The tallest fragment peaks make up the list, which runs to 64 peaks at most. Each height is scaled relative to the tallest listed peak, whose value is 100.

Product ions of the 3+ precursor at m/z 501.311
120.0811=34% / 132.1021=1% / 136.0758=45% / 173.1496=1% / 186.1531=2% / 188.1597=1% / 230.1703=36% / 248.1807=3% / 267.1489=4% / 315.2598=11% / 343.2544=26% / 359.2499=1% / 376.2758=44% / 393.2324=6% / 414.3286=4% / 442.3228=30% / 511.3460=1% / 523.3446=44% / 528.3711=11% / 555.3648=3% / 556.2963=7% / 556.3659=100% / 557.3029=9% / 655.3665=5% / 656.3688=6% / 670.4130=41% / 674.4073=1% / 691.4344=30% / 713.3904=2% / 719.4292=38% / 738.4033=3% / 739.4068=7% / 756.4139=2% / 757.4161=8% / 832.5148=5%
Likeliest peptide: [TMT6plex]-LVNYIFFK[TMT6plex]
Confidence in the match: secure, 99%
Formula: C70[13C]8H118N12[15N]2O15
Calculated monoisotopic mass: 1500.9110 Da
Measured neutral mass: 1500.911 Da
What each peak is:
immonium F: 120.0811
immonium Y: 136.0758
whole tag: 230.1703
a1: 315.2598
b1: 343.2544
y1-17: 359.2499
y1: 376.2758
a2: 414.3286
b2: 442.3228
y2: 523.3446
a3: 528.3711
b3: 556.3659
y3: 670.4130
a4: 691.4344
b4: 719.4292
b5: 832.5148

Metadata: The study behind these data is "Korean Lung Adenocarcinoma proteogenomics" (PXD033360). Sample: Homo sapiens. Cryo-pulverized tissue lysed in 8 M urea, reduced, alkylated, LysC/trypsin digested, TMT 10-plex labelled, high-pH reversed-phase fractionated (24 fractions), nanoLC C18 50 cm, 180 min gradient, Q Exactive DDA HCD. Digestion of the proteins employed trypsin. Instrument = Q Exactive; fragmentation = HCD.